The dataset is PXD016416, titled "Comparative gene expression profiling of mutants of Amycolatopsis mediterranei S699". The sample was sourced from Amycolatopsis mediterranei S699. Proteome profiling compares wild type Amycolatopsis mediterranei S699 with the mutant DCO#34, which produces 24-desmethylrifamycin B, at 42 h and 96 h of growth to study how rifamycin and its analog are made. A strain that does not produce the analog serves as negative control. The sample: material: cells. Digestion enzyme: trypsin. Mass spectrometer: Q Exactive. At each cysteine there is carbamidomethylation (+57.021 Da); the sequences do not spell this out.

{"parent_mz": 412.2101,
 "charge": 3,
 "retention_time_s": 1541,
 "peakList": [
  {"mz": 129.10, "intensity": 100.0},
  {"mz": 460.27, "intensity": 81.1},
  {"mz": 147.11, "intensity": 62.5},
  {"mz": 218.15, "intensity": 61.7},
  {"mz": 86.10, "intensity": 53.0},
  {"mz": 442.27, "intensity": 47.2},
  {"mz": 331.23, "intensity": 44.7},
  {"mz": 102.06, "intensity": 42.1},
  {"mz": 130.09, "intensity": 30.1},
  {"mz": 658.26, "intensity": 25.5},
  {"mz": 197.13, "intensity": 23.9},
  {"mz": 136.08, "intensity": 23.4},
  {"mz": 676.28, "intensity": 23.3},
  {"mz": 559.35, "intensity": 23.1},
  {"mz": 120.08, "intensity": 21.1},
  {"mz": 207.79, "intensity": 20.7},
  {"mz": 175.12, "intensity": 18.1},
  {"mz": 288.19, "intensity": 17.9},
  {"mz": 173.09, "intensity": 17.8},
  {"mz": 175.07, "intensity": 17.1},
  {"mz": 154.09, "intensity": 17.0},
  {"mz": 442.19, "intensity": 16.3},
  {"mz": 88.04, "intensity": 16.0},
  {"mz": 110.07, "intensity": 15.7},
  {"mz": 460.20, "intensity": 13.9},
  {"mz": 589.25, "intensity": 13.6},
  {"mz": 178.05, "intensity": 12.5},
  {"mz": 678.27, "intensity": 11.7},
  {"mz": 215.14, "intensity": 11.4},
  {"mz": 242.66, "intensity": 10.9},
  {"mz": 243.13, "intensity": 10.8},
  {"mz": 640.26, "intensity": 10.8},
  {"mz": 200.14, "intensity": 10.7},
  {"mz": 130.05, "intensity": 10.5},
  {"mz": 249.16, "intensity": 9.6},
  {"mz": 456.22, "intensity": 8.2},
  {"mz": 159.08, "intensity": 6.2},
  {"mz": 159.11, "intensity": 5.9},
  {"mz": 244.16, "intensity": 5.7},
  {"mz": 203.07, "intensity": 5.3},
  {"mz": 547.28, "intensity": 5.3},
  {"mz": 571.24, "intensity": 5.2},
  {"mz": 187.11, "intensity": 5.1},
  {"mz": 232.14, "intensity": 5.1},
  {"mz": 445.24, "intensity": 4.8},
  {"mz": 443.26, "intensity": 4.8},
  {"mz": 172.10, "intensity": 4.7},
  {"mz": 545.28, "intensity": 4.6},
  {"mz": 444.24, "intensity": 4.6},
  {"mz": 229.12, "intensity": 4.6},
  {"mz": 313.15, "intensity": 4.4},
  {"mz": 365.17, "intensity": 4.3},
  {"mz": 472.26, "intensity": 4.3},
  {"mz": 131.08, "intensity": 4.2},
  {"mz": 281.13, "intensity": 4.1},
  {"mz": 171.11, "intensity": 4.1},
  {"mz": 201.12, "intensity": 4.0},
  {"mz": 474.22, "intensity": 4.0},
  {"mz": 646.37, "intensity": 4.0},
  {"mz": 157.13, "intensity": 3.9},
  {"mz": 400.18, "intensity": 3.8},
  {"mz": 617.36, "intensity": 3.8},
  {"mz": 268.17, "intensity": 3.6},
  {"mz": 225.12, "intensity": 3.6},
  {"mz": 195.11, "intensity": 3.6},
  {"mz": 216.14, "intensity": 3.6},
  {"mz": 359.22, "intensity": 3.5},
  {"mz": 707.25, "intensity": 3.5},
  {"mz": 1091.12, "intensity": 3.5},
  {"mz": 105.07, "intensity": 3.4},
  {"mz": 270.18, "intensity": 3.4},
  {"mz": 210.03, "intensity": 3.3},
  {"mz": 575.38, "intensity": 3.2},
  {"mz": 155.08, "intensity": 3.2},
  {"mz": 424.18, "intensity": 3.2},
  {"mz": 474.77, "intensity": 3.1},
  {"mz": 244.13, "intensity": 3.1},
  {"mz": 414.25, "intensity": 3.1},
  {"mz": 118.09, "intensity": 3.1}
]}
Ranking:
#1 DSKEESVELAK - 99%
Precursor mass error: -0.3 ppm
Explained intensity: 67%
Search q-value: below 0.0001
From protein: ATP-dependent Clp protease ATP-binding subunit ClpX (clpX, A0A9R0P2Y3)
Position in protein: 106-116
Residues the ladder does not order: D1-S2, K3-E4
Peak labels: 86.10 immonium L/I | 88.04 a1 | 102.06 immonium E | 129.10 y1-H2O | 130.09 y1-NH3 | 147.11 y1 | 159.11 internal-SV-CO | 175.07 a2 | 187.11 internal-SV | 200.14 y2-H2O | 201.12 y2-NH3 | 203.07 b2 | 215.14 internal-EL-CO | 216.14 internal-SK | 218.15 y2 | 225.12 internal-EL-H2O | 229.12 internal-VE | 243.13 internal-EL | 313.15 b3-H2O | 331.23 y3 | 442.19 b4-H2O | 442.27 y4-H2O | 460.20 b4 | 460.27 y4 | 474.22 internal-SKEE | 559.35 y5 | 571.24 b5-H2O | 589.25 b5 | 646.37 y6 | 658.26 b6-H2O | 676.28 b6